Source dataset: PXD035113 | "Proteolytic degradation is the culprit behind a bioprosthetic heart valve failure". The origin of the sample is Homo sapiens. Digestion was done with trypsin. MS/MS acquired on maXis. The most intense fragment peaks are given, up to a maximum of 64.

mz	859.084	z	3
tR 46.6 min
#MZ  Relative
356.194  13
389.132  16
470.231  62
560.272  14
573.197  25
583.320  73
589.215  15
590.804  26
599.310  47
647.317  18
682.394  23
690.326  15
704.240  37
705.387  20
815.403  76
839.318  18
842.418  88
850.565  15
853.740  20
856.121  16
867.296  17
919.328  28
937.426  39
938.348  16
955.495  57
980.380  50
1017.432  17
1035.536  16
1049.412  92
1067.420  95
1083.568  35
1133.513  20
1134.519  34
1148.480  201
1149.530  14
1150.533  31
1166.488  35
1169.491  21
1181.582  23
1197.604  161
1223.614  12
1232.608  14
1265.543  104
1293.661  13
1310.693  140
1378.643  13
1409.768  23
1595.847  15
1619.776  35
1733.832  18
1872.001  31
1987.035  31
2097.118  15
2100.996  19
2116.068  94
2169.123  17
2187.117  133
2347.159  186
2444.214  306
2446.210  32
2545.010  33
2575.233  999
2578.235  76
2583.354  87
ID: MPC[Carbamidomethyl]AEDYLSVVLNQLC[Carbamidomethyl]VLH[Carbamidomethyl]EK, likely, 65%; or MPC[Carbamidomethyl]AEDYLSVVLNQLC[Carbamidomethyl]VLHE[Carbamidomethyl]K, long shot, 25%
These differ only in where the modification sits.
Measured neutral mass: 2574.230 Da
Annotation (first sequence): 356.194 -> int(LNQ), 389.132 -> b3, 470.231 -> y3, 573.197 -> int(PC[Carbamidomethyl]AED), 583.320 -> y4, 589.215 -> b5, 590.804 -> y9-NH3++, 599.310 -> y9++, 682.394 -> y5, 704.240 -> b6, 705.387 -> y11++, 815.403 -> y20+++, 842.418 -> y6, 867.296 -> b7, 955.495 -> y7, 980.380 -> b8, 1049.412 -> b9-H2O, 1067.420 -> b9, 1083.568 -> y8, 1148.480 -> b10-H2O, 1150.533 -> b19++, 1166.488 -> b10, 1197.604 -> y9, 1265.543 -> b11, 1293.661 -> y10-NH3, 1310.693 -> y10, 1378.643 -> b12, 1409.768 -> y11, 1595.847 -> y13, 1733.832 -> b15, 1872.001 -> y15, 1987.035 -> y16, 2116.068 -> y17, 2169.123 -> y18-H2O, 2187.117 -> y18, 2347.159 -> y19, 2444.214 -> y20, 2575.233 -> prec